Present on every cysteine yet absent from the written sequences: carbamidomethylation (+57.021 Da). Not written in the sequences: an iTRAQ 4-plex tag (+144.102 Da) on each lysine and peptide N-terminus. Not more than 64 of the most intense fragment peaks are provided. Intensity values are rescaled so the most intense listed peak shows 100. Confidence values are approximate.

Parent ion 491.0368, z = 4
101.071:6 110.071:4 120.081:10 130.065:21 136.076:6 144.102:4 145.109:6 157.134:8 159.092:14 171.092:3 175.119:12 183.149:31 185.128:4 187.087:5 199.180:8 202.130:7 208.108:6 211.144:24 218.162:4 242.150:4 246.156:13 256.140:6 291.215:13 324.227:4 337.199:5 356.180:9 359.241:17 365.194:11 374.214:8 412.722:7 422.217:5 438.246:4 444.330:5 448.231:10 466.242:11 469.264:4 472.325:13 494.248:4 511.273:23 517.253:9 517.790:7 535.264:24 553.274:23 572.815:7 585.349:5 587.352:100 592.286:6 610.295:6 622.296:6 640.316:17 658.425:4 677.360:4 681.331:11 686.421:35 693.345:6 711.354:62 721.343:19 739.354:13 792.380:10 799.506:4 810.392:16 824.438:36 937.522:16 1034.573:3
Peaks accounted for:
mz,ion
175.12,y1 +R
374.21,y3 +QA
511.27,y4 +H
256.14,y4++
640.32,y5 +E
711.35,y6 +A
356.18,y6++
824.44,y7 +I
412.72,y7++
937.52,y8 +L
469.26,y8++
1034.57,y9 +P
517.79,y9++
246.16,b1 +T
359.24,b2 +L
472.33,b3 +I
587.35,b4 +D
686.42,b5 +V
799.51,b6 +L
494.25,y4-NH3
693.35,y6-H2O
572.82,y10-H2O++
218.16,a1
444.33,a3
658.43,a5
157.13,internal IA-CO
183.15,internal PL-CO
185.13,internal IA
211.14,internal PL
242.15,internal LQ
324.23,internal PLI
101.07,immonium Q
110.07,immonium H
145.11,whole tag
Peptide candidates:
  TLIDVLQPLIAEHQAR [secure]
Formula: C85[13C]3H149N24[15N]O25
Mass error: -2.4 ppm
Intensity explained: 63%
Bonds covered: 14 of 15
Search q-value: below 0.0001
From protein: Tryptophan--tRNA ligase, cytoplasmic (Wars1, P32921)
Taxon: Mus musculus

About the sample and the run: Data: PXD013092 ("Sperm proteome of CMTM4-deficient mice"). Derived from Mus musculus. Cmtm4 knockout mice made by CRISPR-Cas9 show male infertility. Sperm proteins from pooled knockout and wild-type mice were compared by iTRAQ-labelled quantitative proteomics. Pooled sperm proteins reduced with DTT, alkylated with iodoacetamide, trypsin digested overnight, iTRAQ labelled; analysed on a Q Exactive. The digestion used trypsin. Measurements were performed with Q Exactive as the instrument.